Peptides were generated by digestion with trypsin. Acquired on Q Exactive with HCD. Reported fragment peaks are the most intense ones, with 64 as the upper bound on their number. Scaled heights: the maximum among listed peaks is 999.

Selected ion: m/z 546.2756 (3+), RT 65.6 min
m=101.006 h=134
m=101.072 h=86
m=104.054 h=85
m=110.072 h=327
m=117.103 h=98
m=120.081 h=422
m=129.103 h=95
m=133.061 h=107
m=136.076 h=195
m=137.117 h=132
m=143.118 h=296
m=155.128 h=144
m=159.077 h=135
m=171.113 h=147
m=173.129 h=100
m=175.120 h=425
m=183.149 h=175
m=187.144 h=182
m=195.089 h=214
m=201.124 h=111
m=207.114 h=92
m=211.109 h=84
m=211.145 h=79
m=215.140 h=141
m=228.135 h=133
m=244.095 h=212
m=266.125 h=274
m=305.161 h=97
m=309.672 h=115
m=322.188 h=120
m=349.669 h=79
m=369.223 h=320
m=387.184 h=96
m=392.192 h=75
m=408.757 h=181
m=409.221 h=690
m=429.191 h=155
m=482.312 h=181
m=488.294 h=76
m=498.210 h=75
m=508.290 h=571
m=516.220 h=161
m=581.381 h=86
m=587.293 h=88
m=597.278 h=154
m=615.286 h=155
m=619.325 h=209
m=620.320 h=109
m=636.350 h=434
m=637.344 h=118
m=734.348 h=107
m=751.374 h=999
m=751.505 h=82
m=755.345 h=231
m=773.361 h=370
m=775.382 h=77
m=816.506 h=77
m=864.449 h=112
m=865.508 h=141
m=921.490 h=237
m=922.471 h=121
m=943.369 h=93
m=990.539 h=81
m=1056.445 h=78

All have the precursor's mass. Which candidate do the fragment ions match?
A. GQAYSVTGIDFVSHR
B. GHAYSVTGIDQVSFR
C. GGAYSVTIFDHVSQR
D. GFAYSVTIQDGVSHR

Result: B, GHAYSVTGIDQVSFR. Counting the matched b and y ions gives 1 for A, 14 for B, 1 for C and 1 for D.

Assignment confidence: almost certain
Fragment ions: 175.120: y1, 322.188: y2, 409.221: y3, 508.290: y4, 636.350: y5, 751.374: y6, 921.490: y8, 195.089: b2, 266.125: b3, 429.191: b4, 516.220: b5, 615.286: b6, 773.361: b8, 387.184: b8^2, 305.161: y2-NH3, 392.192: y3-NH3, 619.325: y5-NH3, 309.672: y5-H2O^2, 734.348: y6-NH3, 498.210: b5-H2O, 597.278: b6-H2O, 349.669: b7-H2O^2, 755.345: b8-H2O, 587.293: a6, 143.118: int GI-CO, 159.077: int TG, 171.113: int GI, 173.129: int VT-CO, 201.124: int VT, 228.135: int QV, 244.095: int DQ, 101.072: imm(Q), 110.072: imm(H), 120.081: imm(F), 136.076: imm(Y)